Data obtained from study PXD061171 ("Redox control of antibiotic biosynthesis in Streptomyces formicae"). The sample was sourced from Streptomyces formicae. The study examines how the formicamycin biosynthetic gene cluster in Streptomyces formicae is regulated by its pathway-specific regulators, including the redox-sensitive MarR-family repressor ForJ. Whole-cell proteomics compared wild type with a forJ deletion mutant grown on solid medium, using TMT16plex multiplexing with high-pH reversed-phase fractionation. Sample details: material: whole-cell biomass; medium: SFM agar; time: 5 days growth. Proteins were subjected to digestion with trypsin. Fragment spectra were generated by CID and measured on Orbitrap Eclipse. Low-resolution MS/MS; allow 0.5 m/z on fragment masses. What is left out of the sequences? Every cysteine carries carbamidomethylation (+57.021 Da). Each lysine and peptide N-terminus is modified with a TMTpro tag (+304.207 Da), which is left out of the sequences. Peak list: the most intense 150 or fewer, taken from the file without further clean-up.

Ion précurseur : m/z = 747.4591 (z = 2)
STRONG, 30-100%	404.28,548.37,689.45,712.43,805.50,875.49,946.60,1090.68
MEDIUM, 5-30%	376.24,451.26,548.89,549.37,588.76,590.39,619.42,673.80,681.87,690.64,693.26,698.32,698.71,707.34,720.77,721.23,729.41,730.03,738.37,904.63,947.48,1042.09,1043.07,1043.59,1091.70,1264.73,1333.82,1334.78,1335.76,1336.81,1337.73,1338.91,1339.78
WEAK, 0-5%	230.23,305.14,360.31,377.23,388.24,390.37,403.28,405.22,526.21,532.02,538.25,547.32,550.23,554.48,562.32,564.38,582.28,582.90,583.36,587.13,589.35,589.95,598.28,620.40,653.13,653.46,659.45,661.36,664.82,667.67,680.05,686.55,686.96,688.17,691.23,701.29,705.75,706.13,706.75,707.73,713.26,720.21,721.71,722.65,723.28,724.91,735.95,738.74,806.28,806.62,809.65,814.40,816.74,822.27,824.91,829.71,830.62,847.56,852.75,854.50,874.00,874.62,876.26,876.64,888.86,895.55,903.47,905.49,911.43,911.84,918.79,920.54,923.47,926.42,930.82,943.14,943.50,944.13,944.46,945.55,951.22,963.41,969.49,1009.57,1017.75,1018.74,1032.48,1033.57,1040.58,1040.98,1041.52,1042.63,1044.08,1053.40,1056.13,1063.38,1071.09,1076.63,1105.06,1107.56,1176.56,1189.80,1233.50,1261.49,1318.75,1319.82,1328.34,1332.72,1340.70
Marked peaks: 451.26: y(1) +K, 548.37: y(2) +P, 619.42: y(3) +A, 805.50: y(4) +W, 904.63: y(5) +V, 1090.68: y(6) +W, 404.28: b(1) +V, 590.39: b(2) +W, 689.45: b(3) +V, 875.49: b(4) +W, 946.60: b(5) +A, 1043.59: b(6) +P, 376.24: a(1), 661.36: a(3), 847.56: a(4), 405.22: b(1) 13C, 620.40: y(3) 13C, 690.64: b(3) 13C, 905.49: y(5) 13C, 947.48: b(5) 13C, 1091.70: y(6) 13C
Proposed sequence: VWVWAPK
Confidence: near certain
Other possibilities: none
Modifications: only the fixed ones | Molecular formula: C62[13C]14H114N12[15N]4O14 | Monoisotopic mass: 1492.9052 Da | Explained intensity: 53% | Backbone bonds with an ion: 6 of 6 | Protein: Esterase (KY5_4640c, A0A291QDL6) | Precursor neutral mass: 1492.904 Da | Order not shown by the fragments: none